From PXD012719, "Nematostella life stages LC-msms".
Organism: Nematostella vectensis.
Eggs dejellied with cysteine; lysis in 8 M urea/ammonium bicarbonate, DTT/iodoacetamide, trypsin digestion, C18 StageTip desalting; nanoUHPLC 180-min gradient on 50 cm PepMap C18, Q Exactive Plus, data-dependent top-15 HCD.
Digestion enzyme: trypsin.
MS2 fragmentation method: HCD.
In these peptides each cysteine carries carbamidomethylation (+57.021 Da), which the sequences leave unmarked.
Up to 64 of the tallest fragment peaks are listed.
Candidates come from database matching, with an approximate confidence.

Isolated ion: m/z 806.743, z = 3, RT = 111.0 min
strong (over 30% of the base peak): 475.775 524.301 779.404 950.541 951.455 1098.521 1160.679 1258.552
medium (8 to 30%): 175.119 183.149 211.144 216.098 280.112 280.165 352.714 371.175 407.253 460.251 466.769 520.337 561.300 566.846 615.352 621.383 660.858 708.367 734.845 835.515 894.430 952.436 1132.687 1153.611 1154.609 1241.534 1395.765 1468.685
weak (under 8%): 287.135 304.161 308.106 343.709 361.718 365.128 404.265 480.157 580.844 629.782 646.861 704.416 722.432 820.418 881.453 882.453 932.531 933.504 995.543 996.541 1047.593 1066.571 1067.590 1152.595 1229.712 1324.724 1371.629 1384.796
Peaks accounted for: 175.119: y1+, 304.161: y2+, 460.251: y4+, 561.300: y5+, 708.367: y6+, 779.404: y7+, 894.430: y8+, 951.455: y9+, 1098.521: y10+, 1258.552: y11+, 629.782: y11++, 1371.629: y12+, 1468.685: y13+, 734.845: y13++, 407.253: b3+, 520.337: b4+, 621.383: b5+, 722.432: b6+, 361.718: b6++, 835.515: b7+, 950.541: b8+, 475.775: b8++, 1047.593: b9+, 524.301: b9++, 1160.679: b10+, 580.844: b10++, 660.858: b11++, 820.418: b14++, 287.135: y2-NH3+, 1241.534: y11-NH3+, 704.416: b6-H2O+, 352.714: b6-H2O++, 932.531: b8-H2O+, 466.769: b8-H2O++, 1132.687: a10+, 183.149: int(PI-CO), 211.144: int(PI), 280.112: int(CF-CO), 308.106: int(CF), 365.128: int(CFG), 371.175: int(PIC), 480.157: int(CFGD)
Rank 1: RLHLTTIDPICFGDAFTGVER
How sure: 99%
Mods: only the fixed ones; Formula: C107H168N30O32S; Monoisotopic mass: 2417.2162 Da; Backbone bonds with an ion: 17 of 20; Protein: Vitellogenin (NEMVEDRAFT_v1g205229, A7S177); Protein positions: 1058-1078; Species: Nematostella vectensis; Measured neutral mass: 2417.207 Da; Order not fixed by the main ion series: R1-H3, G18-V19